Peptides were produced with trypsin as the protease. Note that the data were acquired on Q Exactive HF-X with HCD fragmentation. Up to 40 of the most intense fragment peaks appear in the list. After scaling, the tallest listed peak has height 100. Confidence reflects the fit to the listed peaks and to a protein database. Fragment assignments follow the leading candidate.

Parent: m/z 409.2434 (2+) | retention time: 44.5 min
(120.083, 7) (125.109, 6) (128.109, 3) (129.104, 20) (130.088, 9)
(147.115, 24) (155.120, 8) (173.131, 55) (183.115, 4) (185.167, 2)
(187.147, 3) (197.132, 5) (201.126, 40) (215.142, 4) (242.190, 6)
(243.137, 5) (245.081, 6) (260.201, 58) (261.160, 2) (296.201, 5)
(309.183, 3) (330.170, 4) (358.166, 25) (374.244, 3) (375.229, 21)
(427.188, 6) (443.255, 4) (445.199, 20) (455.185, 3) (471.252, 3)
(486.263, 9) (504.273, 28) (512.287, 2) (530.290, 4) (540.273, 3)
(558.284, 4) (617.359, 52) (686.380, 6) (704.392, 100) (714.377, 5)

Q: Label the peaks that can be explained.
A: 147.115 -> y1; 260.201 -> y2; 375.229 -> y3; 504.273 -> y4; 617.359 -> y5; 309.183 -> y5++; 704.392 -> y6; 201.126 -> b2; 443.255 -> b4; 558.284 -> b5; 129.104 -> y1-H2O; 130.088 -> y1-NH3; 242.190 -> y2-H2O; 486.263 -> y4-H2O; 686.380 -> y6-H2O; 183.115 -> b2-H2O; 296.201 -> b3-H2O; 540.273 -> b5-H2O; 173.131 -> a2; 530.290 -> a5; 215.142 -> int IE-CO; 243.137 -> int IE; 245.081 -> int ED; 330.170 -> int SIE; 358.166 -> int IED; 445.199 -> int SIED; 471.252 -> int IEDL

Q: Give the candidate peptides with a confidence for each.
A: LSIEDLK [almost certain]